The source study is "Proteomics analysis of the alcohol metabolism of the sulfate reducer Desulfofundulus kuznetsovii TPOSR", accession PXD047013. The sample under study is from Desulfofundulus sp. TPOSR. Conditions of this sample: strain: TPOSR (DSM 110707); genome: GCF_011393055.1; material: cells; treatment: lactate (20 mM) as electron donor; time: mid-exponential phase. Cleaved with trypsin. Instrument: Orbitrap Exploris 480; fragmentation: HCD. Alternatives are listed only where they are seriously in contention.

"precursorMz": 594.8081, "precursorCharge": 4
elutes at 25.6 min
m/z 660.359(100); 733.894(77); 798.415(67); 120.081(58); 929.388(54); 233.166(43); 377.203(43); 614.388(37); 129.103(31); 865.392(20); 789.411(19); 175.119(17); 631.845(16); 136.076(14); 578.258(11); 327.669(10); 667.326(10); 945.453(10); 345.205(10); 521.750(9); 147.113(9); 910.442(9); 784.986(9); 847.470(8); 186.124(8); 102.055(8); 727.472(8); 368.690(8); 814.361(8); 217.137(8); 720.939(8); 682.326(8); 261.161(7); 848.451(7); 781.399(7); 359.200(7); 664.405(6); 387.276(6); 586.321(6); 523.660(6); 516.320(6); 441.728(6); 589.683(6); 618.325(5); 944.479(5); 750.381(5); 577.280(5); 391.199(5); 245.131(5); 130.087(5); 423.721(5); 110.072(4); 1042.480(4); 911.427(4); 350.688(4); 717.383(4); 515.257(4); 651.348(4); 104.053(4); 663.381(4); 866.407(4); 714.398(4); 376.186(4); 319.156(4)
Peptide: KKDM[Oxidation]YVEFGGTRTPSFELVR
ID confidence: 99%
Mods: oxidation on M4
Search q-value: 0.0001
Precursor neutral mass: 2375.203 Da
Order not fixed by the main ion series: D3-Y5, G10-T13, P14-S15, L18-V19
Ions assigned:
102.055: immonium E
104.053: immonium M
120.081: immonium F
129.103: b2++
136.076: immonium Y
175.119: y1+
376.186: int. VEF
387.276: y3+
391.199: b6++
516.320: y4+
577.280: b10-H2O++
618.325: b5-CH4SO+
631.845: y11++
651.348: y12-H2O++
660.359: y12++
663.381: y5+
682.326: b5+
733.894: y13++
781.399: b6+
789.411: y14-H2O++
798.415: y14++
847.470: y7+
910.442: b7+